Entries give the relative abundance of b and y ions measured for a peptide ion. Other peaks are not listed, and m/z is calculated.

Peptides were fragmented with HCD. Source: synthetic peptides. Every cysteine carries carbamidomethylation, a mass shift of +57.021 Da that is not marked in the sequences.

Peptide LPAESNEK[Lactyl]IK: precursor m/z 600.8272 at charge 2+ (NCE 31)
1087.563 | 12 <y9>; 1054.542 | 1 <b9>; 990.510 | 48 <y8>;
941.457 | 4 <b8>; 919.473 | 27 <y7>; 790.430 | 20 <y6>;
741.341 | 1 <b7>; 703.398 | 5 <y5>; 589.356 | 5 <y4>;
544.285 | 100 <y9++>; 498.256 | 1 <b5>; 495.759 | 1 <y8++>;
471.232 | 1 <b8++>; 460.313 | 8 <y3>; 411.224 | 6 <b4>;
395.719 | 1 <y6++>; 352.203 | 1 <y5++>; 282.181 | 6 <b3>;
260.197 | 8 <y2>; 211.144 | 18 <b2>; 147.113 | 17 <y1>

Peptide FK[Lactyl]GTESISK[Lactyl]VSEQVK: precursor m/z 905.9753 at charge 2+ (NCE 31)
1663.875 | 1 <y14>; 1463.759 | 73 <y13>; 1406.737 | 12 <y12>;
1305.690 | 19 <y11>; 1221.636 | 1 <b10>; 1176.647 | 31 <y10>;
1122.568 | 1 <b9>; 1089.615 | 16 <y9>; 976.531 | 64 <y8>;
922.452 | 1 <b8>; 835.420 | 3 <b7>; 832.441 | 3 <y14++>;
722.336 | 5 <b6>; 689.383 | 38 <y6>; 654.838 | 1 <b11++>;
635.304 | 7 <b5>; 611.322 | 1 <b10++>; 590.314 | 74 <y5>;
561.787 | 1 <b9++>; 506.261 | 13 <b4>; 503.282 | 15 <y4>;
488.769 | 1 <y8++>; 405.213 | 40 <b3>; 374.240 | 15 <y3>;
348.192 | 100 <b2>; 246.181 | 15 <y2>; 147.113 | 12 <y1>

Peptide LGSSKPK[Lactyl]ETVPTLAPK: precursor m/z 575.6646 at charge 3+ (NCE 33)
1297.700 | 4 <b12>; 1252.715 | 55 <y11>; 1155.662 | 5 <y10>;
1099.599 | 6 <b10>; 1000.531 | 14 <b9>; 955.546 | 11 <y9>;
899.483 | 5 <b8>; 826.503 | 13 <y8>; 806.451 | 68 <y15++>;
777.940 | 19 <y14++>; 770.441 | 5 <b7>; 734.424 | 3 <y13++>;
725.456 | 7 <y7>; 690.909 | 12 <y12++>; 626.861 | 40 <y11++>;
626.387 | 100 <y6>; 529.334 | 10 <y5>; 500.769 | 2 <b9++>;
478.277 | 1 <y9++>; 473.272 | 4 <b5>; 428.287 | 6 <y4>;
315.203 | 24 <y3>; 313.697 | 29 <y6++>; 258.145 | 5 <b3>;
244.166 | 93 <y2>; 237.140 | 1 <b5++>; 171.113 | 48 <b2>;
147.113 | 17 <y1>

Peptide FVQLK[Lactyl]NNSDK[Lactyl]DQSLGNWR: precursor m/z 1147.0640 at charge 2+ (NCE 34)
1918.925 | 10 <y15>; 1805.841 | 21 <y14>; 1605.725 | 54 <y13>;
1491.682 | 29 <y12>; 1377.639 | 32 <y11>; 1290.607 | 21 <y10>;
1175.580 | 47 <y9>; 975.464 | 35 <y8>; 860.437 | 79 <y7>;
732.379 | 44 <y6>; 645.347 | 29 <y5>; 532.263 | 84 <y4>;
488.287 | 13 <b4>; 475.241 | 13 <y3>; 375.203 | 100 <b3>;
361.198 | 25 <y2>; 247.144 | 35 <b2>; 175.119 | 68 <y1>

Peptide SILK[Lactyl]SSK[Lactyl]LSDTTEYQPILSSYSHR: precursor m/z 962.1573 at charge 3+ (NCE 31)
1883.877 | 2 <y16>; 1697.848 | 1 <b14>; 1681.818 | 6 <y14>;
1580.770 | 1 <y13>; 1479.723 | 5 <y12>; 1350.680 | 12 <y11>;
1342.674 | 1 <y22++>; 1287.147 | 1 <b22++>; 1286.132 | 1 <y21++>;
1243.631 | 12 <b21++>; 1203.647 | 1 <b10>; 1187.617 | 25 <y10>;
1186.074 | 11 <y20++>; 1142.558 | 3 <y19++>; 1099.042 | 2 <y18++>;
1088.620 | 1 <b9>; 1059.558 | 100 <y9>; 1001.588 | 3 <b8>;
998.984 | 6 <y17++>; 942.442 | 6 <y16++>; 898.926 | 1 <y15++>;
888.504 | 5 <b7>; 849.428 | 40 <b14++>; 849.421 | 40 <y7>;
841.413 | 4 <y14++>; 736.337 | 41 <y6>; 703.375 | 1 <b12++>;
688.388 | 9 <b6>; 675.844 | 1 <y11++>; 652.851 | 4 <b11++>;
649.305 | 18 <y5>; 601.356 | 4 <b5>; 594.312 | 6 <y10++>;
562.273 | 10 <y4>; 544.814 | 1 <b9++>; 530.283 | 29 <y9++>;
514.324 | 11 <b4>; 501.298 | 2 <b8++>; 481.756 | 1 <y8++>;
399.210 | 18 <y3>; 368.672 | 1 <y6++>; 325.156 | 1 <y5++>;
314.207 | 32 <b3>; 312.178 | 7 <y2>; 301.181 | 1 <b5++>;
201.123 | 51 <b2>; 175.119 | 25 <y1>

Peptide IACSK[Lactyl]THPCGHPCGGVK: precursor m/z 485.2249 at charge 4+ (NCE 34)
1184.519 | 59 <b10>; 811.388 | 55 <y8>; 592.763 | 32 <b10++>;
360.224 | 63 <y4>; 246.181 | 25 <y2>; 185.128 | 69 <b2>;
147.113 | 100 <y1>

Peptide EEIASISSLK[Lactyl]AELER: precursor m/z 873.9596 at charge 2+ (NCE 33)
1488.827 | 6 <y13>; 1375.743 | 36 <y12>; 1304.706 | 51 <y11>;
1217.674 | 31 <y10>; 1201.631 | 1 <b11>; 1104.589 | 100 <y9>;
1017.557 | 33 <y8>; 930.525 | 14 <y7>; 817.441 | 20 <y6>;
643.330 | 1 <b6>; 617.325 | 18 <y5>; 546.288 | 9 <y4>;
530.246 | 4 <b5>; 443.214 | 4 <b4>; 417.246 | 10 <y3>;
372.177 | 15 <b3>; 304.162 | 4 <y2>; 259.092 | 48 <b2>;
175.119 | 14 <y1>

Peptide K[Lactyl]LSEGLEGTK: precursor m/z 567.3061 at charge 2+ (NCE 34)
933.489 | 3 <y9>; 820.405 | 10 <y8>; 604.330 | 2 <y6>;
434.225 | 2 <y4>; 401.239 | 1 <b3>; 314.207 | 2 <b2>;
305.182 | 3 <y3>; 248.160 | 100 <y2>; 147.113 | 39 <y1>

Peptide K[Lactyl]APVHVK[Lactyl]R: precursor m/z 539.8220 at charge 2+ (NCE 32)
904.525 | 1 <b7>; 878.521 | 5 <y7>; 807.484 | 100 <y6>;
710.431 | 5 <y5>; 704.409 | 1 <b6>; 611.362 | 34 <y4>;
605.341 | 3 <b5>; 474.303 | 16 <y3>; 468.282 | 6 <b4>;
439.764 | 21 <y7++>; 404.245 | 92 <y6++>; 375.235 | 6 <y2>;
369.213 | 5 <b3>; 355.719 | 14 <y5++>; 306.185 | 31 <y4++>;
303.174 | 1 <b5++>; 272.160 | 25 <b2>; 175.119 | 14 <y1>

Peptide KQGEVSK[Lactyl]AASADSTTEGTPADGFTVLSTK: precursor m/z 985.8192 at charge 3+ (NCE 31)
1662.782 | 7 <b16>; 1523.759 | 6 <y15>; 1432.691 | 8 <b14>;
1331.644 | 16 <b13>; 1293.668 | 19 <y13>; 1244.612 | 11 <b12>;
1236.647 | 6 <y12>; 1135.599 | 100 <y11>; 1080.998 | 6 <b22++>;
1058.548 | 7 <b10>; 1038.547 | 14 <y10>; 1028.490 | 4 <y21++>;
971.516 | 40 <b9>; 967.509 | 36 <y9>; 913.936 | 17 <y18++>;
900.479 | 31 <b8>; 856.423 | 3 <y17++>; 852.483 | 44 <y8>;
829.441 | 24 <b7>; 795.461 | 11 <y7>; 648.393 | 24 <y6>;
629.325 | 19 <b6>; 622.810 | 12 <b12++>; 618.827 | 3 <y12++>;
568.303 | 47 <y11++>; 547.345 | 3 <y5>; 542.293 | 6 <b5>;
486.261 | 18 <b9++>; 484.258 | 4 <y9++>; 448.277 | 27 <y4>;
443.225 | 2 <b4>; 335.193 | 48 <y3>; 257.161 | 12 <b2>;
248.160 | 9 <y2>; 147.113 | 36 <y1>

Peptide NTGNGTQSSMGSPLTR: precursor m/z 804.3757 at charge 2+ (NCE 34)
1335.632 | 17 <y13>; 1221.589 | 34 <y12>; 1063.520 | 54 <y10>;
935.461 | 100 <y9>; 848.429 | 60 <y8>; 761.397 | 36 <y7>;
673.290 | 15 <b7>; 630.357 | 48 <y6>; 486.303 | 52 <y4>;
387.162 | 13 <b4>; 273.119 | 14 <b3>; 216.098 | 35 <b2>;
175.119 | 88 <y1>